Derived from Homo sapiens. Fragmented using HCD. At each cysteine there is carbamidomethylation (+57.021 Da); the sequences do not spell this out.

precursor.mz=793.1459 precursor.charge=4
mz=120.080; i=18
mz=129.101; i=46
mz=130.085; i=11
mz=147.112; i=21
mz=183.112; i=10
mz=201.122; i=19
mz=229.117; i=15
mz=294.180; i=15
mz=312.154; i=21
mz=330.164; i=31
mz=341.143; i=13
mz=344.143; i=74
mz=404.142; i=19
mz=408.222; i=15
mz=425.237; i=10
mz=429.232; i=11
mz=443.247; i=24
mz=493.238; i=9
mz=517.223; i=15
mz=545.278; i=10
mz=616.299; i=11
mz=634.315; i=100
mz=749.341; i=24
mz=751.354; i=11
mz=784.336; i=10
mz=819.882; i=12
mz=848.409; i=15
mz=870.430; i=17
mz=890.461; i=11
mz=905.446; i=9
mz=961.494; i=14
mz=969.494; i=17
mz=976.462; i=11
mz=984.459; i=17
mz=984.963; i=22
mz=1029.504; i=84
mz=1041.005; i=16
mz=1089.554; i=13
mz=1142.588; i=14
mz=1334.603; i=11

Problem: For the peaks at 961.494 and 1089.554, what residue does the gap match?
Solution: Subtraction gives 128.060, which matches the residue mass of glutamine (Q) (128.059).

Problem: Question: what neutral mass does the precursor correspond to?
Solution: From (m/z − 1.00728) × 4 we get 3168.554 Da.

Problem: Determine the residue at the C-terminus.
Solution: Lysine, K.

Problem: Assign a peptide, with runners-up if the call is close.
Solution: LDDLKGTFAQLSELHCDKLHVDPENFK
Probability correct: 99%
Other candidates: none found

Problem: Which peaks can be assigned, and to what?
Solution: y1 +K (147.112), y2 +F (294.180), y3 +N (408.222), y5 +PE (634.315), y6 +D (749.341), y7 +V (848.409), y8 2+ +H (493.238), y12 2+ (751.354), y13 2+ +H (819.882), y16 2+ +SEL (984.459), y17 2+ +L (1041.005), b2 +LD (229.117), b3 +D (344.143), b8 (890.461), b9 +A (961.494), b10 +Q (1089.554), b10 2+ (545.278), y1-H2O (129.101), y1-NH3 (130.085), y5-H2O (616.299), a2 (201.122), int VDP (312.154), int LSE (330.164), int PEN (341.143), int LSEL (443.247), imm F (120.080), y16 2+ 13C (984.963)

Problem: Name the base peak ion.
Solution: The peak at m/z 634.315 is assigned to y5, which represents the last 5 residues (PENFK), charge 1+.

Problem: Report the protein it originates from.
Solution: Hemoglobin subunit gamma-2 (HBG2, P69892), residues 79 to 105 (shared; other genes: 1).

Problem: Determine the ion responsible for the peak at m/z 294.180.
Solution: m/z 294.180 is identified as y2, representing the last 2 residues (FK), charge 1+.